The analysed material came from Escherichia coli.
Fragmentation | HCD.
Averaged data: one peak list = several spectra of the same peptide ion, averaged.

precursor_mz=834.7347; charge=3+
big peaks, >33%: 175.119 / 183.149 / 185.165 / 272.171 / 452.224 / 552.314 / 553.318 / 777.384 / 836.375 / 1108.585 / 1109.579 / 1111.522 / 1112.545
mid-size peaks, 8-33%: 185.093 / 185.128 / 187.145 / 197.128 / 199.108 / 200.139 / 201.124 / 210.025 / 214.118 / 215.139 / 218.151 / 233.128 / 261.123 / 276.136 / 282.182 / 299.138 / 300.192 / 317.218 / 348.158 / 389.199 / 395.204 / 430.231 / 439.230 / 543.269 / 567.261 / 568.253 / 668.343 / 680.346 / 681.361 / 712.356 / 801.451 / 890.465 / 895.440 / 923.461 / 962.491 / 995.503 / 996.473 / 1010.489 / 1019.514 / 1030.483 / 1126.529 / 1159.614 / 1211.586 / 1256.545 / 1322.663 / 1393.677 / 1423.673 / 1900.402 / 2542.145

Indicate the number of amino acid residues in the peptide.
A total of 23 residues.

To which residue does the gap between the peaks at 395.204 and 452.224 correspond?
Between the peaks lies a gap of 57.020, matching glycine (G), for which the residue mass is 57.021.

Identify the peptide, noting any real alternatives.
1. VNNEGTHFELDGGIELPLN[+0.9840]GGYR	0.99

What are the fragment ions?
175.119 -> y1, 214.118 -> b2, 389.199 -> y7++, 395.204 -> y3, 452.224 -> y4, 567.261 -> y5, 680.346 -> y6, 777.384 -> y7, 890.465 -> y8, 1019.514 -> y9, 1256.545 -> b11